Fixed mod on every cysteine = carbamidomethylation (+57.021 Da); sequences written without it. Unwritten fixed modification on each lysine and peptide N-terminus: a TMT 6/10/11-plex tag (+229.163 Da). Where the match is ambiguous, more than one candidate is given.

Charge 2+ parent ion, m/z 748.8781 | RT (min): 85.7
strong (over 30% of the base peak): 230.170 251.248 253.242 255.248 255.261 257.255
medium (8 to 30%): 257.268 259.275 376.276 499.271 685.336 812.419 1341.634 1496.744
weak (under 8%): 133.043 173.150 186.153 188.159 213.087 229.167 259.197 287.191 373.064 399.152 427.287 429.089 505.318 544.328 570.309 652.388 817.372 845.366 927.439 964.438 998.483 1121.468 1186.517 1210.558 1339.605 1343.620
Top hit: GPDADCFEK (99%)
Mods: only the fixed ones | Chemical formula: C59[13C]8H103N13[15N]2O21S | Calculated monoisotopic mass: 1495.7383 Da | Mass error: +2.3 ppm | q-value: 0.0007 | Source protein: Homogentisate 1,2-dioxygenase (A0A3Q2CKA6) | Location: 372-380 | Cleavage: one end was not made by the enzyme | Order not shown by the fragments: P2-D3
Fragment assignments: 230.170 (cleaved tag); 499.271 (b3); 1496.744 (p); 376.276 (y1); 685.336 (b5); 812.419 (y4); 287.191 (b1); 998.483 (y6); 817.372 (a6); 259.197 (a1); 505.318 (y2); 845.366 (b6); 133.043 (C(cam) immonium); 927.439 (y5); 652.388 (y3); 1121.468 (b8); 570.309 (b4); 1210.558 (y8)

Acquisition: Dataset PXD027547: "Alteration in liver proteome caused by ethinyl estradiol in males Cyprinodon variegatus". Organism of origin: Cyprinodon variegatus. The digesting enzyme was trypsin. The spectra were recorded on LTQ Orbitrap Elite.